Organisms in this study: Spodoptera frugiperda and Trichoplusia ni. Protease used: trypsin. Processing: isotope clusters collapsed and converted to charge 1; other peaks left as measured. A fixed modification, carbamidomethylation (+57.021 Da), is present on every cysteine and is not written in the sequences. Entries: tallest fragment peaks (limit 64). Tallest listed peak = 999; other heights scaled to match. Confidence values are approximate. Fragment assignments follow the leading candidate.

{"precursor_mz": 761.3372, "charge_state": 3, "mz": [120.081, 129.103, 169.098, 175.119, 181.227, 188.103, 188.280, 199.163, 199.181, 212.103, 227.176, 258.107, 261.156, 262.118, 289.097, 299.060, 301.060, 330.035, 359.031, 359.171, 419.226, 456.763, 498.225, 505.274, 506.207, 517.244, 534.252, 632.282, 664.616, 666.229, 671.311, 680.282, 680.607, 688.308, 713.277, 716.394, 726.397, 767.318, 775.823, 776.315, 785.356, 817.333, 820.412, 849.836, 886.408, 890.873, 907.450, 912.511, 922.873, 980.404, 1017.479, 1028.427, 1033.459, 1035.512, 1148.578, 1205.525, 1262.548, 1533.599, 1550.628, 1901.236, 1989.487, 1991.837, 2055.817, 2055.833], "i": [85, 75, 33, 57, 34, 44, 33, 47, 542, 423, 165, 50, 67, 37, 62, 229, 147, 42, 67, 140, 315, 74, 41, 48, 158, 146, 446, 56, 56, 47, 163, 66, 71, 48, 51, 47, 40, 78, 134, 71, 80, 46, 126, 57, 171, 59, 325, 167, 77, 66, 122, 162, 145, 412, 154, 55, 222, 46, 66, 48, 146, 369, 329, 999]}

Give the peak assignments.
261.156 -> y3 +GGK, 419.226 -> y5 +GT, 534.252 -> y6 +N(deam), 671.311 -> y7 +H, 785.356 -> y8 +N, 886.408 -> y9 +T, 1033.459 -> y10 +F, 517.244 -> y10^2, 1205.525 -> y12 +GD, 1262.548 -> y13 +G, 1550.628 -> y15 +CQ, 775.823 -> y15^2, 922.873 -> y17^2 +FM(ox), 2055.833 -> y19 +PN, 1028.427 -> y19^2, 227.176 -> b2 +II, 129.103 -> y1-H2O, 1533.599 -> y15-NH3, 767.318 -> y15-NH3^2, 890.873 -> y17-CH4SO^2, 1991.837 -> y19-CH4SO, 199.181 -> a2, 212.103 -> internal PN, 262.118 -> internal NF, 289.097 -> internal CQ, 359.171 -> internal PNF, 506.207 -> internal PNFM(ox), 120.081 -> imm. F

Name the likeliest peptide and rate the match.
IIPNFM(ox)CQGGDFTNHN(deam)GTGGK [very strong]

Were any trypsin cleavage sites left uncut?
Missed sites: 0.

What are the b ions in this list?
b2.

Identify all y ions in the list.
y3, y5, y6, y7, y8, y9, y10, y12, y13, y15, y17 and y19.

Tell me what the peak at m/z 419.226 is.
m/z 419.226, ion y5, the last 5 residues (GTGGK), charge 1+.